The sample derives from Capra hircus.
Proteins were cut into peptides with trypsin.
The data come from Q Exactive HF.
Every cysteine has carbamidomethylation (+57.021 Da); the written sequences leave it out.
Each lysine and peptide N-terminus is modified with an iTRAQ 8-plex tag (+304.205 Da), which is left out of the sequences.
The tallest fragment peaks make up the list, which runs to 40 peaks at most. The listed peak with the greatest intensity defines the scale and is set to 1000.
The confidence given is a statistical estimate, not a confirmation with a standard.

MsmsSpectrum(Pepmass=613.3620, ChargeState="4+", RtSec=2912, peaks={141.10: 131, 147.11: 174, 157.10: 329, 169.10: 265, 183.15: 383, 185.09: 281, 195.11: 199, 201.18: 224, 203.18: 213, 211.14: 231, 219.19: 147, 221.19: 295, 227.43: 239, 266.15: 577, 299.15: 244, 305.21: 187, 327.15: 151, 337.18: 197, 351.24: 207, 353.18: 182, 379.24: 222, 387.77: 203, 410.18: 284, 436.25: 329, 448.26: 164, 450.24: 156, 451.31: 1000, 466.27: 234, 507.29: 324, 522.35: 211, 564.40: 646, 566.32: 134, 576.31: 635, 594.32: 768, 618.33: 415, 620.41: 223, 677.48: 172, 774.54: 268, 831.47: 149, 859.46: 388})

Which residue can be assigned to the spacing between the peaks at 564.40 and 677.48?
Gap: 113.08 | Match: leucine or isoleucine (L/I) | Residue mass: 113.08

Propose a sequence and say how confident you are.
MASPPAPSPAPPAISPIIK
Conf.: very strong, 99%

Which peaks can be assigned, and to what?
{"internal PA-CO": 141.10, "internal SP-CO": 157.10, "internal PA": 169.10, "internal PI-CO": 183.15, "internal SP": 185.09, "internal PP": 195.11, "internal PI": 211.14, "internal PPA": 266.15, "tag ion": 305.21, "internal APPA": 337.18, "y(4)^2+": 387.77, "b(1)": 436.25, "y(1)": 451.31, "internal PPAIS": 466.27, "b(2)": 507.29, "y(2)": 564.40, "a(3)": 566.32, "b(3)-H2O": 576.31, "b(3)": 594.32, "y(9)^2+": 620.41, "y(3)": 677.48, "y(4)": 774.54, "a(6)": 831.47, "b(6)": 859.46}

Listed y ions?
y1, y2, y3, y4 and y9.

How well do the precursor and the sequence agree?
theoretical_mz=613.3630; error=-1.6 ppm.